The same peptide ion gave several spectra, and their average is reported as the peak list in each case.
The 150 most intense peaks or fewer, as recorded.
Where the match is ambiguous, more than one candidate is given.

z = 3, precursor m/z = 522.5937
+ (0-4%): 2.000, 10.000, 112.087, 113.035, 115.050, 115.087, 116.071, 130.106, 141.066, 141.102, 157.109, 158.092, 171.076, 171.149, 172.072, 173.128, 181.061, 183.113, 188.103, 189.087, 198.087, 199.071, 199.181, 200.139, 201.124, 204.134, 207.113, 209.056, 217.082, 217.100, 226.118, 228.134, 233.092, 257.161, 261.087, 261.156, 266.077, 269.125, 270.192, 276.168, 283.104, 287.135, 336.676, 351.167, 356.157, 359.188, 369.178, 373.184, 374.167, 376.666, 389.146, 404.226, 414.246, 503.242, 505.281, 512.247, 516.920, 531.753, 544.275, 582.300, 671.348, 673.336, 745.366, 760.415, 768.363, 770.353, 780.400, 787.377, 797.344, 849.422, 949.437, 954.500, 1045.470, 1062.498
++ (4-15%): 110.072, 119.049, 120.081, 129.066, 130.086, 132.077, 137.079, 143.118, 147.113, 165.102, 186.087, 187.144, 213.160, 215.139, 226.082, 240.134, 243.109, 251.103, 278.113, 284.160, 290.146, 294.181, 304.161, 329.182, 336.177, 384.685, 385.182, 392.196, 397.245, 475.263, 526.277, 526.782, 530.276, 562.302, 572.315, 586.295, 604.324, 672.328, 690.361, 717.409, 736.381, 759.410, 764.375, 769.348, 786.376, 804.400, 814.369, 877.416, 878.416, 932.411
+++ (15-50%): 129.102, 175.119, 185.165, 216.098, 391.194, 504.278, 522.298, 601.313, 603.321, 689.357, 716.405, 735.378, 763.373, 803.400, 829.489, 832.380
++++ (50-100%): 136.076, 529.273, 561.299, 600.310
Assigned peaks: 175.119 y1, 304.161 y2, 391.194 y3, 504.278 y4, 561.299 y5, 689.357 y6, 803.400 y7, 270.192 b2, 414.246 b4, 529.273 b5, 600.310 b6, 763.373 b7, 877.416 b8, 503.242 b9++, 1062.498 b10, 531.753 b10++, 157.109 y1-H2O, 158.092 y1-NH3, 287.135 y2-NH3, 373.184 y3-H2O, 374.167 y3-NH3, 544.275 y5-NH3, 671.348 y6-H2O, 672.328 y6-NH3, 336.177 y6-H2O++, 786.376 y7-NH3, 949.437 y8-NH3, 512.247 b5-NH3, 582.300 b6-H2O, 745.366 b7-H2O, 1045.470 b10-NH3, 572.315 a6, 735.378 a7, 849.422 a8, 516.920 prec-NH3+++, 173.128 internal LS-CO, 183.113 internal LS-H2O, 186.087 internal QG, 189.087 internal SE-CO, 199.071 internal SE-H2O, 201.124 internal LS, 217.082 internal SE, 243.109 internal NQ, 278.113 internal YN, 112.087 R-NH3 immonium, 136.076 Y immonium, 137.079 Y immonium iso1, 336.676 y6-H2O++ iso1, 392.196 y3 iso1, 505.281 y4 iso1, 530.276 b5 iso1, 562.302 y5 iso1, 601.313 b6 iso1, 673.336 y6-NH3 iso1, 690.361 y6 iso1, 736.381 a7 iso1, 764.375 b7 iso1, 787.377 y7-NH3 iso1, 804.400 y7 iso1, 878.416 b8 iso1
Peptide candidates:
* RIGSDAYNQGLSER: 0.99
Mods: none | Formula: C64H104N22O24 | Monoisotopic mass: 1564.7594 Da | Explained intensity: 54% | Bond coverage: 11 of 13

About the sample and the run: Organism(s): Escherichia coli. The fragments were produced by HCD.